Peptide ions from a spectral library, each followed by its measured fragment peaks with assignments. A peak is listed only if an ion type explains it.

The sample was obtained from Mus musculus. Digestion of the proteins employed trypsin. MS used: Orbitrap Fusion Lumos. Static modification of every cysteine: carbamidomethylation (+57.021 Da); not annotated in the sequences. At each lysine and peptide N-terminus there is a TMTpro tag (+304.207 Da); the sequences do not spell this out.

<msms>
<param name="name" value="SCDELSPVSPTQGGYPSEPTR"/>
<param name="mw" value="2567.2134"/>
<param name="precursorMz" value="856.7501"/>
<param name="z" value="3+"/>
<mzs>101.072 102.056 169.135 175.120 185.094 197.129 266.151 284.163 356.196 373.223 392.248 552.281 667.308 669.324 686.349 768.351 796.351 849.414 906.428 909.438 963.453 978.462 996.470 1091.520 1192.591 1289.619 1376.647</mzs>
<intensities>10 10 30 16 24 16 16 24 17 51 22 12 47 13 82 16 100 11 20 58 54 42 59 17 18 47 20</intensities>
<annotation>"Q immonium" "E immonium" "internal PV-CO" "y1" "internal SP" "internal PV" "internal SPV-H2O" "internal SPV" "y3-NH3" "y3" "b1" "b2" "b3" "y6-NH3" "y6" "a4" "b4" "y7" "y8" "b5" "y9" "b6-H2O" "b6" "y10" "b8" "y12" "y13"</annotation>
</msms>
Reliability: confident

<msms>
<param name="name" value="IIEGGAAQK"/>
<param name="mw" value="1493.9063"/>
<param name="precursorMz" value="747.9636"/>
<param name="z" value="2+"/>
<mzs>305.216 390.304 418.301 451.320 531.383 562.357 579.381 650.415 660.428 717.453 721.456 774.472 778.480 835.501 845.510 916.542 964.545 1044.608 1077.618</mzs>
<intensities>69 55 100 53 40 11 30 29 45 8 7 21 11 38 33 24 20 19 28</intensities>
<annotation>"cleaved tag" "a1" "b1" "y1" "b2" "y2-NH3" "y2" "y3" "b3" "b4" "y4" "b5" "y5" "y6" "b6" "b7" "y7" "b8" "y8"</annotation>
</msms>
Reliability: confident

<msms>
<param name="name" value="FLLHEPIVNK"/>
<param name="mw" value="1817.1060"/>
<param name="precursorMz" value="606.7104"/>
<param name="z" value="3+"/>
<mzs>102.055 110.072 120.081 183.150 211.145 267.110 305.216 408.258 451.323 452.284 472.778 521.310 537.374 565.368 650.458 664.435 678.456 777.520 815.510 874.576 944.571</mzs>
<intensities>6 100 11 19 9 6 16 10 25 18 7 8 4 62 5 20 59 5 4 8 4</intensities>
<annotation>"E immonium" "H immonium" "F immonium" "internal PI-CO" "internal PI" "internal HE" "cleaved tag" "b4++" "y1" "b1" "b5++" "b6++" "a2" "b2" "a3" "y3" "b3" "y4" "b4" "y5" "b5"</annotation>
</msms>
Reliability: confident

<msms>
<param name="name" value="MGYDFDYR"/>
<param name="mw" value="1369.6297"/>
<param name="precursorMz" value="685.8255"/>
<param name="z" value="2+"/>
<mzs>104.054 112.088 120.081 136.076 158.093 175.120 263.106 305.217 321.158 336.120 338.184 378.132 408.267 436.187 436.257 493.283 600.280 656.341 771.368 935.399 1033.465 1196.535</mzs>
<intensities>2 3 12 24 9 30 3 9 11 5 100 3 3 3 6 5 16 3 12 2 8 2</intensities>
<annotation>"M immonium" "R-NH3 immonium" "F immonium" "Y immonium" "y1-NH3" "y1" "internal DF" "cleaved tag" "y2-NH3" "internal GYD" "y2" "internal DFD" "a1" "y3-NH3" "b1" "b2" "y4" "b3" "b4" "y7" "b6" "b7"</annotation>
</msms>
Reliability: confident